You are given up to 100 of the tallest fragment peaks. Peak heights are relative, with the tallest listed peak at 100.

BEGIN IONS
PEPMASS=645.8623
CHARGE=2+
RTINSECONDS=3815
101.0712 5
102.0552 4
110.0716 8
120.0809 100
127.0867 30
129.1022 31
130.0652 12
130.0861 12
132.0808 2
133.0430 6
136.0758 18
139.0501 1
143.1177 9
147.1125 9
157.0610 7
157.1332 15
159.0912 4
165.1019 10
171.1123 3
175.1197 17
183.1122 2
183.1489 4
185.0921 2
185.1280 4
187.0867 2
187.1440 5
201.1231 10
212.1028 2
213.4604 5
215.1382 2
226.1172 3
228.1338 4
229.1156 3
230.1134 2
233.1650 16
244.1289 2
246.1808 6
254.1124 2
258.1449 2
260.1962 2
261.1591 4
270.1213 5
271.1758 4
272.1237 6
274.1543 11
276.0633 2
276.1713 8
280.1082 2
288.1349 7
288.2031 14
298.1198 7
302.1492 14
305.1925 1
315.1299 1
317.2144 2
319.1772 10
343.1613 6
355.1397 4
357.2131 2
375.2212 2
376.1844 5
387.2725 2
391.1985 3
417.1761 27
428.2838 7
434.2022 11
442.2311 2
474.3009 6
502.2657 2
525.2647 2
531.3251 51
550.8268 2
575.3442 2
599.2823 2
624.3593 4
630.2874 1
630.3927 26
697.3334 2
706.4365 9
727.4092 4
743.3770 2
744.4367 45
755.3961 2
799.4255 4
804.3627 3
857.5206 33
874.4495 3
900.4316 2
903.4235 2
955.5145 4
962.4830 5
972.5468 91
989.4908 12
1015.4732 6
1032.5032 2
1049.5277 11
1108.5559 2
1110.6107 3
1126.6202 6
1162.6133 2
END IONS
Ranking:
- FK[Carbamyl]DLNVGSVIR [high]
- [Carbamyl]-FKDLNVGSVIR [very low]
The site of the modification is ambiguous.
Mods: carbamylation on K2
Formula: C57H95N17O17
Calculated monoisotopic mass: 1289.7092 Da
Backbone bonds with an ion: 9 of 10
Taxon: Dreissena polymorpha
Measured neutral mass: 1289.710 Da
Stretches of unproven order: F1-K2
Identified fragments under the best match:
ion	m/z
imm(F)	120.0809
y9	972.5468
y5	531.3251
y7	744.4367
y8	857.5206
b3-NH3	417.1761
y6	630.3927
y1	175.1197
b2-NH3	302.1492
y2	288.2031
b3	434.2022
b2	319.1772
y10-NH3	1126.6202
y4	474.3009
DLN internal	343.1613
y9-NH3	955.5145
y7-NH3	727.4092
y2-NH3	271.1758
LN internal	228.1338
VGS-H2O internal	226.1172
y3	387.2725
b9^2+	502.2657
VGS internal	244.1289
GSVI internal	357.2131
b6-NH3	743.3770
DLNV internal	442.2311

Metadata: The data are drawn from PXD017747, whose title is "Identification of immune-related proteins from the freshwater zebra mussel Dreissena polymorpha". Sampled organism(s): Dreissena polymorpha. The enzyme used for digestion was trypsin. Tandem mass spectra were obtained on Q Exactive HF.